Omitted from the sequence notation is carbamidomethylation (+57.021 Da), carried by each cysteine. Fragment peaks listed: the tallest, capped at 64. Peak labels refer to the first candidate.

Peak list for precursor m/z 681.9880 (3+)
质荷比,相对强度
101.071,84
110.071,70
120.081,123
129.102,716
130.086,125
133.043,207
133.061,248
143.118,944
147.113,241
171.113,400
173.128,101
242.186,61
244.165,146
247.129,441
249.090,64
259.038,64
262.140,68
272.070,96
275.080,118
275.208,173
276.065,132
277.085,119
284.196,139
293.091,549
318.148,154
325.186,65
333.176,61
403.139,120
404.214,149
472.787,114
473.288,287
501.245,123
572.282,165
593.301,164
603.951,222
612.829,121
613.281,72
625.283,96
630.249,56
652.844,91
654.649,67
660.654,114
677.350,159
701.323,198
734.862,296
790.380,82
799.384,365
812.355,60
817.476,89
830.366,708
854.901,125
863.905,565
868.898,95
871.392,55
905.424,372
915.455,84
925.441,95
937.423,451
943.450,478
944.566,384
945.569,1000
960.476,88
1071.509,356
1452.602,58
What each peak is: 147.113 = y1, 275.208 = y2, 612.829 = y10++, 677.350 = y11++, 734.862 = y12++, 799.384 = y13++, 863.905 = y14++, 937.423 = y15++, 625.283 = y15+++, 171.113 = b2, 318.148 = b3, 129.102 = y1-H2O, 130.086 = y1-NH3, 790.380 = y13-H2O++, 854.901 = y14-H2O++, 905.424 = y15-CH4SO++, 143.118 = a2, 660.654 = parent-CH4SO+++, 101.071 = immonium Q, 133.043 = immonium C(cam)
Possible peptides:
1) GIM[Oxidation]EEDEACGRQYTLKK (0.99)
Mods: oxidation on M3; Precursor error: +1.0 ppm; Intensity explained: 42%; Cleavages seen: 8 of 16; Neutral mass: 2042.942 Da; Residues whose order the peaks leave open: G1-I2, A8-L15

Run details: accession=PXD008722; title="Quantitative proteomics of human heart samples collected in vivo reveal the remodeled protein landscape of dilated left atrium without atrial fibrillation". Sample organism: Homo sapiens. Sample details: material: right atrium biopsy; clinical group: mitral valve regurgitation; fraction: 11. Peptides were produced with trypsin as the protease. Peptides were fragmented with HCD and the spectra were recorded on Q Exactive.